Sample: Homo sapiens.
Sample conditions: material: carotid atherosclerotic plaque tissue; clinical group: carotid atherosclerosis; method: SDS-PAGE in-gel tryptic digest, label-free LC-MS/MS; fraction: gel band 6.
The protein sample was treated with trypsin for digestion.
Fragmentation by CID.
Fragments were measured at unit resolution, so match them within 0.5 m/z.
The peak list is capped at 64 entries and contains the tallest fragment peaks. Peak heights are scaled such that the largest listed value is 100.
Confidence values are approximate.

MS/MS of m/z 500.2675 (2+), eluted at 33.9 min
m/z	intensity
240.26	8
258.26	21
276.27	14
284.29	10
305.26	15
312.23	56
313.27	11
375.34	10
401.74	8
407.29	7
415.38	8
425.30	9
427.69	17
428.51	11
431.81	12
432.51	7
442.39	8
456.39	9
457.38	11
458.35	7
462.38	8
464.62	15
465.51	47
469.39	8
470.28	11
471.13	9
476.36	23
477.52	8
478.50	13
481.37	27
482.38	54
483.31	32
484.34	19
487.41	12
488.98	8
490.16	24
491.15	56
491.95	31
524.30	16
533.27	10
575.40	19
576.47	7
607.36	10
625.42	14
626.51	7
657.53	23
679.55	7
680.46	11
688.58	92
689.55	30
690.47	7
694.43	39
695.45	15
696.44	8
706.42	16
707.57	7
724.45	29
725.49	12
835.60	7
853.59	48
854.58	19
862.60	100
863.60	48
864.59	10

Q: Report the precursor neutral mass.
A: 998.520 Da, the result of (m/z minus 1.00728) times 2.

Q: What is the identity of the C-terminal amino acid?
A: Lysine, symbol K.

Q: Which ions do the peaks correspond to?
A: 276.27 -> y2+ +EK, 375.34 -> y3+ +V, 476.36 -> y4+ +T, 575.40 -> y5+ +V, 688.58 -> y6+ +L, 862.60 -> y7+ +C(pam), 431.81 -> y7++, 312.23 -> b2+ +HC(pam), 425.30 -> b3+ +L, 524.30 -> b4+ +V, 625.42 -> b5+ +T, 724.45 -> b6+ +V, 853.59 -> b7+ +E, 258.26 -> y2-H2O+, 407.29 -> b3-H2O+, 607.36 -> b5-H2O+, 706.42 -> b6-H2O+, 835.60 -> b7-H2O+, 284.29 -> a2+, 491.15 -> precursor-H2O++, 477.52 -> y4+ 13C, 576.47 -> y5+ 13C, 626.51 -> b5+ 13C, 689.55 -> y6+ 13C, 707.57 -> b6-H2O+ 13C, 725.49 -> b6+ 13C, 854.58 -> b7+ 13C, 863.60 -> y7+ 13C

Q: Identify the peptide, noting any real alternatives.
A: HC(pam)LVTVEK (90%)

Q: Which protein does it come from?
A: Vitamin K-dependent protein S (PROS1, P07225), residues 474 to 481.

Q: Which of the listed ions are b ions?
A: b2, b3, b4, b5, b6 and b7.